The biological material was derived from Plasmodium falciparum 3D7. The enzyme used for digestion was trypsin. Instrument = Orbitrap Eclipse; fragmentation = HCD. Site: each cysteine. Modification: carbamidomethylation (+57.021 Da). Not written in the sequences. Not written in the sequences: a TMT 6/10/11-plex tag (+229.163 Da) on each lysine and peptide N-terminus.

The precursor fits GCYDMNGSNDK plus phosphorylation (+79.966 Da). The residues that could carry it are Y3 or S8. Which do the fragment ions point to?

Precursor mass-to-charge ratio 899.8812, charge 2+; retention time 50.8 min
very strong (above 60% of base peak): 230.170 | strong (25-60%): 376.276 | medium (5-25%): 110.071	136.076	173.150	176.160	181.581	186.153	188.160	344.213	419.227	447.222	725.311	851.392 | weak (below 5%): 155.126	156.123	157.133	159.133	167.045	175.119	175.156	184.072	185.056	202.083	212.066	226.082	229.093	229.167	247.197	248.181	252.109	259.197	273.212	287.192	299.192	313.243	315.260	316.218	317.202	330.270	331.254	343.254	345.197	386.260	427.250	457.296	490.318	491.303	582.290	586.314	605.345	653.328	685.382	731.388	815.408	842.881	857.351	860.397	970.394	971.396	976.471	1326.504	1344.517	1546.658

Result: site S8, GCYDMNGS[Phospho]NDK. On the basis of b4 at 725.311 and b6 at 970.394, the site that fits is S8, not Y3.

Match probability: 0.99
Peak labels: 376.276 (y1), 491.303 (y2), 605.345 (y3), 287.192 (b1), 447.222 (b2), 725.311 (b4), 970.394 (b6), 731.388 (y5-H3PO4), 976.471 (y7-H3PO4), 259.197 (a1), 419.227 (a2), 582.290 (a3), 136.076 (imm(Y)), 230.170 (tag ion), 971.396 (b6 13C)